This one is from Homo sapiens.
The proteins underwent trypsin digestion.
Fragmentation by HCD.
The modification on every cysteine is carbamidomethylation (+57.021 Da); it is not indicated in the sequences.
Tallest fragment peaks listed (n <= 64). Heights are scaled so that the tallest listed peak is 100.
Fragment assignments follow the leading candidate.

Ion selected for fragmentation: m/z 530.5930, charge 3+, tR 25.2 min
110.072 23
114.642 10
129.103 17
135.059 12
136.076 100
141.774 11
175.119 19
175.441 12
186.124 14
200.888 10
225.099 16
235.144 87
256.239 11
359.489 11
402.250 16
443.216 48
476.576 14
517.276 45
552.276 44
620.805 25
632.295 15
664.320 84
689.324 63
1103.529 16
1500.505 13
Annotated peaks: 110.072 imm. H; 136.076 imm. Y; 175.119 y1; 186.124 int(GK); 225.099 int(SH); 235.144 a2; 402.250 y3; 443.216 y13^3; 517.276 y4; 552.276 y11^2; 620.805 y12^2; 632.295 y5; 664.320 y13^2; 689.324 y6; 1103.529 y11
Call: YVSHGATGKGN[+0.9840]DQVR
Match confidence: very strong
Chemical formula: C66H104N22O24
Precursor mass error: -1.4 ppm
Share of listed intensity explained: 84%
Bond coverage: 8 of 14
Protein's organism: Homo sapiens
Neutral mass: 1588.757 Da
Stretches of unproven order: Y1-V2, G5-K9, Q13-V14